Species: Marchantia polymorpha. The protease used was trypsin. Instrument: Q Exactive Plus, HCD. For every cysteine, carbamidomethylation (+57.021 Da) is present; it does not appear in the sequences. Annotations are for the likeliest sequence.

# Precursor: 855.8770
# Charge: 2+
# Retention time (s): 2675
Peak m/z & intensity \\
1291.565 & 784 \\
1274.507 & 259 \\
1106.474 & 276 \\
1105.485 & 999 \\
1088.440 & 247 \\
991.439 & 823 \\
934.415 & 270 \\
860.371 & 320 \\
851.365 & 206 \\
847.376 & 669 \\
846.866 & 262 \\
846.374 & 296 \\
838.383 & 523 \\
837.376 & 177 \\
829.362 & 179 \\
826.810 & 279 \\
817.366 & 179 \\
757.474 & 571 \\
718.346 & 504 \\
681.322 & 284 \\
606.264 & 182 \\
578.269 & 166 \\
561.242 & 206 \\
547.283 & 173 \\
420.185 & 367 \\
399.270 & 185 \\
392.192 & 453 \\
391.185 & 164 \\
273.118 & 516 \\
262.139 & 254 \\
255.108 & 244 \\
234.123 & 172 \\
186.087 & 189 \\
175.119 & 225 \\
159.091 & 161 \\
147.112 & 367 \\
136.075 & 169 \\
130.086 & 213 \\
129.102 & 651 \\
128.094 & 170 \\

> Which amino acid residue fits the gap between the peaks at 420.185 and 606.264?
The gap equals 186.079 and corresponds to tryptophan (W), which has a residue mass of 186.079.

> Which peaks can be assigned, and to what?
y(1)+	147.112
y(6)+	547.283
y(8)+	718.346
y(9)+	847.376
y(10)+	934.415
y(11)+	991.439
y(12)+	1105.485
y(13)+	1291.565
b(3)+	273.118
b(4)+	420.185
b(5)+	606.264
y(1)-H2O+	129.102
y(1)-NH3+	130.086
y(12)-NH3+	1088.440
b(3)-H2O+	255.108
a(4)+	392.192
a(5)+	578.269
prec-H2O++	846.866
imm. W	159.091

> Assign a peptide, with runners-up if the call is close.
- ASNFWNGSEGNGGNTAK, probability 0.99